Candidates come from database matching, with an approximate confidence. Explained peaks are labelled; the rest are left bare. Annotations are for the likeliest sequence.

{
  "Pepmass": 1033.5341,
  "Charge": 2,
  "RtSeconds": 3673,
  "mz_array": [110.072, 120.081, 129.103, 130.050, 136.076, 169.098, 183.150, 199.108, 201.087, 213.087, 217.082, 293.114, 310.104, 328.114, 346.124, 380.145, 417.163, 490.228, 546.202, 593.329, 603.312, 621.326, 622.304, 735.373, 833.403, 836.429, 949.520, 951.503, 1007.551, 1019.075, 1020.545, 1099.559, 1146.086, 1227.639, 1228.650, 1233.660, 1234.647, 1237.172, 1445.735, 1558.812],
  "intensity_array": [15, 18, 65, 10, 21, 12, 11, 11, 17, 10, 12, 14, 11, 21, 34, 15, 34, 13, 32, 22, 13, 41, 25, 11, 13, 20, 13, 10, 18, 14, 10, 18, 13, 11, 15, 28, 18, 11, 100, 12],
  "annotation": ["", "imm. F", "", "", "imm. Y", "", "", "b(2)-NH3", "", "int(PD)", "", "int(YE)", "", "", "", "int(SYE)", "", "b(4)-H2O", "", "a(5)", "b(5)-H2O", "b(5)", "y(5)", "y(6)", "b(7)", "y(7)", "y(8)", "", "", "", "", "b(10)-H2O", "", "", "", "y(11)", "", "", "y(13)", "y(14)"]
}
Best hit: KSYELPDGQVITIGNERF, 90%
Modifications: none
Monoisotopic mass: 2065.0480 Da
Intensity explained: 51%
Bond coverage: 7 of 17
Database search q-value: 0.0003
Neutral mass: 2065.054 Da

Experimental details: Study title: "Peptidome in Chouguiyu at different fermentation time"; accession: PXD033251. Material from Siniperca chuatsi was analysed. Sample conditions: material: fermented fish (Chouguiyu); treatment: spontaneous fermentation; time: 8 days fermentation; extract: peptide extract (0.01 M HCl, ethanol deproteinised). No protease was used to prepare these peptides. For these measurements the instrument was Q Exactive HF and fragmentation was done by HCD.